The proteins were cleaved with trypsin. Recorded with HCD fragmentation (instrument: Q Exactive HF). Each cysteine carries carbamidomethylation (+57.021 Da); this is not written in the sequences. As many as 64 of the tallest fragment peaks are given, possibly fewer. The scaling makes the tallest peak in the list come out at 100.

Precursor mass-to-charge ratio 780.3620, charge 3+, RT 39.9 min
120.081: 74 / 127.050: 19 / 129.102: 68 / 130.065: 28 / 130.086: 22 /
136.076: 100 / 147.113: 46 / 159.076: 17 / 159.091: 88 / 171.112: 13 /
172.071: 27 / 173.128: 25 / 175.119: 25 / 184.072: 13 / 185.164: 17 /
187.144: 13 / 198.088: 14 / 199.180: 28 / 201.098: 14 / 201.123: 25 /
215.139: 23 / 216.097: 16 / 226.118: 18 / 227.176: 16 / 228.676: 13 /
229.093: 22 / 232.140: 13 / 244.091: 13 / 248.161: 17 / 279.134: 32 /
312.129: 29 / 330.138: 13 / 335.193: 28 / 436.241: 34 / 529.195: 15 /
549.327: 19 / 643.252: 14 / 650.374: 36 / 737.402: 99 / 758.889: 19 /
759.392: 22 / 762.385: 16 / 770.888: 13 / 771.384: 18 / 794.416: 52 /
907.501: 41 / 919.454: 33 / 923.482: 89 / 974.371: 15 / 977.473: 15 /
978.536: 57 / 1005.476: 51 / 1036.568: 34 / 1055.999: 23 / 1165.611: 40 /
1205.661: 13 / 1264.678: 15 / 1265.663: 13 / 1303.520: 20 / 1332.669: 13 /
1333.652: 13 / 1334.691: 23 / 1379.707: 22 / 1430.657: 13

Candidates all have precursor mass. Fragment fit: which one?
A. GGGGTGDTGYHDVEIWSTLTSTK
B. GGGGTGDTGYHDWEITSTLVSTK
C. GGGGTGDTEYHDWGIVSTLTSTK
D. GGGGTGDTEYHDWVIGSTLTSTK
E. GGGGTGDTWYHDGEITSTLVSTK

Choice A (GGGGTGDTGYHDVEIWSTLTSTK). The counts of b and y ions that match are 20 for A, 12 for B, 13 for C, 15 for D and 9 for E.

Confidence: 99%
Matched peaks:
147.113	y(1)
248.161	y(2)
335.193	y(3)
436.241	y(4)
549.327	y(5)
650.374	y(6)
737.402	y(7)
923.482	y(8)
1036.568	y(9)
1165.611	y(10)
1264.678	y(11)
1379.707	y(12)
758.889	y(13)²⁺
919.454	y(16)²⁺
1005.476	y(18)²⁺
1055.999	y(19)²⁺
172.071	b(3)
229.093	b(4)
330.138	b(5)
1303.520	b(14)
129.102	y(1)-H2O
130.086	y(1)-NH3
312.129	b(5)-H2O
643.252	b(14)-H2O²⁺
201.098	a(4)
159.076	int(GT)
187.144	int(TL-CO)
198.088	int(GGT-H2O)
215.139	int(TL)
216.097	int(GGT)
136.076	immonium Y
159.091	immonium W
759.392	y(13)²⁺ isotope